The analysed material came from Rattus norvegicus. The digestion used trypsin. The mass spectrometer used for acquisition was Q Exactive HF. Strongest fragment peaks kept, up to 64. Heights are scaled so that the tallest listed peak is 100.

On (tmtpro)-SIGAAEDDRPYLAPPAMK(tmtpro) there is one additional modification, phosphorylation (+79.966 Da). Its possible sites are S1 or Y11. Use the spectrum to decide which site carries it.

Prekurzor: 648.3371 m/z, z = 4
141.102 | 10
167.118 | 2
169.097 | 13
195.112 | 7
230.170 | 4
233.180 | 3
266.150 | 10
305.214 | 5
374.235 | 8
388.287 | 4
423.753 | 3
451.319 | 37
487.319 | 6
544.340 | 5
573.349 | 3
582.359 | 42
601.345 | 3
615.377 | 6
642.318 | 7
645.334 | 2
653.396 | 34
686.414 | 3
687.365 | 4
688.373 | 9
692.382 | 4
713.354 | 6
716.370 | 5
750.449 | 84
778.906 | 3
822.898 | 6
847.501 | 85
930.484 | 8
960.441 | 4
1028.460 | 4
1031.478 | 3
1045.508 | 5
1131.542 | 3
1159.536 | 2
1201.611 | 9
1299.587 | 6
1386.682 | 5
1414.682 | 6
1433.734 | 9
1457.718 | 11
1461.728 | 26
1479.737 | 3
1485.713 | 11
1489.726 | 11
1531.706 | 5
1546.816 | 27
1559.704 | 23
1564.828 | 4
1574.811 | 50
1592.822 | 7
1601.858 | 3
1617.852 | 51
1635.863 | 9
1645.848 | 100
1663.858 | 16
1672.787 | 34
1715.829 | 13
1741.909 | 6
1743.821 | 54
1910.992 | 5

S1 accounts for b3 at 642.318, b4 at 713.354 and b9 at 1299.587, which Y11 cannot do. S1 carries the modification: (tmtpro)-S(ph)IGAAEDDRPYLAPPAMK(tmtpro).

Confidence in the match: secure, 99%
Peak annotations: 451.319 y1; 582.359 y2; 653.396 y3; 750.449 y4; 847.501 y5; 642.318 b3; 713.354 b4; 1028.460 b7; 1299.587 b9; 1559.704 b11; 1672.787 b12; 1743.821 b13; 487.319 b2-H3PO4; 544.340 b3-H3PO4; 615.377 b4-H3PO4; 686.414 b5-H3PO4; 930.484 b7-H3PO4; 1045.508 b8-H3PO4; 1201.611 b9-H3PO4; 1461.728 b11-H3PO4; 1574.811 b12-H3PO4; 1645.848 b13-H3PO4; 1910.992 b16-H3PO4; 1531.706 a11; 1715.829 a13; 141.102 internal AP-CO; 167.118 internal PP-CO; 169.097 internal AP; 195.112 internal PP; 266.150 internal APP; 305.214 intact tag